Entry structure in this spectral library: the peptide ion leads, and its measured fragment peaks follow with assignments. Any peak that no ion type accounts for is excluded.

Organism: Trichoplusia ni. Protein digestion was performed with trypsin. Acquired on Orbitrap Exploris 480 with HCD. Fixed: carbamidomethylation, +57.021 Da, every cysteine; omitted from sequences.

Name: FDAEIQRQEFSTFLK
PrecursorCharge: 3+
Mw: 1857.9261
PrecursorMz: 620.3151
peakList:
  120.081: 999  # imm F
  129.102: 91  # y1-H2O
  130.086: 71  # y1-NH3
  147.113: 129  # y1
  173.092: 13  # internal-AE-CO
  187.071: 18  # internal-DA
  201.086: 28  # internal-AE
  235.107: 160  # a2
  242.186: 15  # y2-H2O
  260.197: 85  # y2
  263.102: 188  # b2
  316.113: 32  # internal-DAE
  334.140: 35  # b3
  407.265: 34  # y3
  463.183: 15  # b4
  508.312: 18  # y4
  578.309: 11  # y9++
  595.342: 23  # y5
  633.832: 11  # y10-NH3++
  642.341: 39  # y10++
  698.883: 80  # y11++
  699.384: 84  # y11++ iso1
  742.413: 27  # y6
  763.404: 51  # y12++
  763.905: 54  # y12++ iso1
  790.415: 15  # y13-NH3++
  798.922: 170  # y13++
  799.424: 183  # y13++ iso1
  856.435: 125  # y14++
  856.937: 149  # y14++ iso1
  1089.529: 15  # a9
  1117.525: 15  # b9
  1138.579: 19  # y9-NH3
  1424.679: 15  # a12
  1452.679: 31  # b12
Probability: 0.99

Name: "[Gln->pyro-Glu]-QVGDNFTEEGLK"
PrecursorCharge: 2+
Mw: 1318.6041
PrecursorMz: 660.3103
peakList:
  120.081: 168  # imm F
  129.102: 204  # y1-H2O
  130.086: 202  # y1-NH3
  145.061: 58  # internal-GD-CO
  147.113: 419  # y1
  173.055: 132  # internal-GD
  183.112: 711  # a2
  211.107: 334  # b2
  230.077: 87  # internal-DN
  231.097: 50  # internal-TE
  260.197: 91  # y2
  268.128: 73  # b3
  287.098: 222  # internal-GDN
  316.114: 46  # internal-EEG
  317.218: 448  # y3
  355.161: 39  # a4
  383.156: 185  # b4
  417.160: 45  # internal-TEEG
  428.249: 118  # y4-H2O
  434.166: 67  # internal-GDNF
  446.260: 342  # y4
  479.187: 81  # b5-H2O
  480.171: 50  # b5-NH3
  497.199: 136  # b5
  557.293: 134  # y5-H2O
  575.303: 406  # y5
  644.268: 202  # b6
  658.338: 83  # y6-H2O
  676.351: 999  # y6
  727.307: 35  # b7-H2O
  728.289: 55  # b7-NH3
  805.409: 95  # y7-H2O
  823.419: 534  # y7
  919.457: 39  # y8-H2O
  920.433: 135  # y8-NH3
  937.462: 244  # y8
  1035.459: 42  # y9-NH3
  1092.485: 113  # y10-NH3
  1109.508: 59  # y10
Probability: 0.99

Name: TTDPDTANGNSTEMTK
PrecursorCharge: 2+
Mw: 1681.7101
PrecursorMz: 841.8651
peakList:
  129.102: 100  # y1-H2O
  130.086: 277  # y1-NH3
  147.113: 196  # y1
  173.092: 62  # internal-TA
  175.108: 264  # a2
  185.092: 613  # b2-H2O
  203.103: 177  # b2
  213.087: 478  # internal-DP
  217.082: 78  # internal-TD
  230.150: 53  # y2-H2O
  248.161: 313  # y2
  296.125: 116  # internal-TDP-H2O
  300.119: 436  # b3-H2O
  314.134: 292  # internal-TDP
  318.131: 189  # b3
  328.114: 251  # internal-DPD
  379.202: 250  # y3
  385.172: 91  # internal-PDTA
  429.162: 129  # internal-TDPD
  499.218: 54  # internal-PDTAN
  508.243: 128  # y4
  512.198: 46  # b5-H2O
  609.291: 171  # y5
  613.248: 50  # b6-H2O
  631.256: 56  # b6
  674.296: 321  # y13-H2O++
  683.302: 885  # y13++
  696.323: 244  # y6
  702.295: 116  # b7
  731.812: 59  # y14-H2O++
  732.308: 175  # y14-NH3++
  740.819: 96  # y14++
  810.369: 111  # y7
  867.386: 559  # y8
  964.407: 133  # y9-NH3
  969.389: 54  # b10-H2O
  981.430: 999  # y9
  987.406: 86  # b10
  1035.447: 64  # y10-NH3
  1052.469: 695  # y10
  1135.508: 57  # y11-H2O
  1136.490: 75  # y11-NH3
  1153.515: 446  # y11
  1251.514: 84  # y12-NH3
  1268.544: 371  # y12
  1347.593: 123  # y13-H2O
  1348.572: 152  # y13-NH3
  1365.595: 694  # y13
  1480.617: 146  # y14
Probability: 0.99

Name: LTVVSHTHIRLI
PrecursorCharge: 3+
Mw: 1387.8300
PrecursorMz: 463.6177
peakList:
  171.149: 258  # internal-VV-CO
  173.128: 834  # internal-TV-CO
  187.144: 781  # a2
  197.128: 252  # b2-H2O
  199.145: 194  # internal-VV
  201.123: 512  # internal-TV
  215.139: 390  # b2
  225.098: 266  # internal-SH
  401.289: 340  # y3
  436.268: 308  # y7-H2O++
  438.237: 214  # b8++
  445.272: 394  # y7++
  479.782: 460  # y8-H2O++
  488.786: 749  # y8++
  529.318: 450  # y9-H2O++
  538.321: 999  # y9++
  578.853: 358  # y10-H2O++
  587.857: 773  # y10++
  638.382: 486  # y11++
  651.431: 747  # y5
  752.479: 941  # y6
  889.536: 209  # y7
  976.569: 817  # y8
  1075.638: 265  # y9
Probability: 0.99

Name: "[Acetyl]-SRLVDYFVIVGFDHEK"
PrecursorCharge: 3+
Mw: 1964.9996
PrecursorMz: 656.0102
peakList:
  120.081: 947  # imm F
  129.102: 226  # y1-H2O
  130.086: 208  # y1-NH3
  136.076: 671  # imm Y
  147.113: 256  # y1
  413.215: 149  # y3
  528.246: 205  # y4
  613.329: 514  # b5
  675.314: 164  # y5
  732.332: 815  # y6
  776.396: 695  # b6
  831.400: 619  # y7
  895.466: 172  # a7
  923.463: 999  # b7
  944.484: 395  # y8
  994.538: 271  # a8
  1022.528: 770  # b8
  1135.613: 198  # b9
Probability: 0.99